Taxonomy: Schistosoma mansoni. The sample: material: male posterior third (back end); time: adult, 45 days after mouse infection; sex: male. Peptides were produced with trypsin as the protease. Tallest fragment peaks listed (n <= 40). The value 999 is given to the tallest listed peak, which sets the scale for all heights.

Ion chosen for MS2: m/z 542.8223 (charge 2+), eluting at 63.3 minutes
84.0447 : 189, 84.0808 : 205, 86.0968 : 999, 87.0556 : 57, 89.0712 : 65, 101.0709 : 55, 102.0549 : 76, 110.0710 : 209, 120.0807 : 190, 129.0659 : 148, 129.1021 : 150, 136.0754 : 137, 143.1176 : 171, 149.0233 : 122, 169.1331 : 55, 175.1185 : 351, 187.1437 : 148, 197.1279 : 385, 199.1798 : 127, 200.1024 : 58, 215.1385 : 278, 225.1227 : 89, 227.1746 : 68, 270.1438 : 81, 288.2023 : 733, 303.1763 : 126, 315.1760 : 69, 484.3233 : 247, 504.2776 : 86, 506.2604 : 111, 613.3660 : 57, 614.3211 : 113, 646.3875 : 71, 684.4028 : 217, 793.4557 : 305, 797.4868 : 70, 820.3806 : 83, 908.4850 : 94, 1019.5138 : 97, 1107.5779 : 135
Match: VSTLAEPLVR (near certain)
Molecular formula: C48H85N13O15; Calculated monoisotopic mass: 1083.6288 Da; Mass error: +1.1 ppm; Explained intensity: 33%; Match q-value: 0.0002; Organism: Schistosoma mansoni; Order not shown by the fragments: V1-T3, P7-V9
Annotated peaks:
ion	m/z
y1	175.1185
y4	484.3233
y5	613.3660
y6	684.4028
y7	797.4868
b3-H2O	270.1438
imm E-H2O	84.0447
imm L/I	86.0968
imm E	102.0549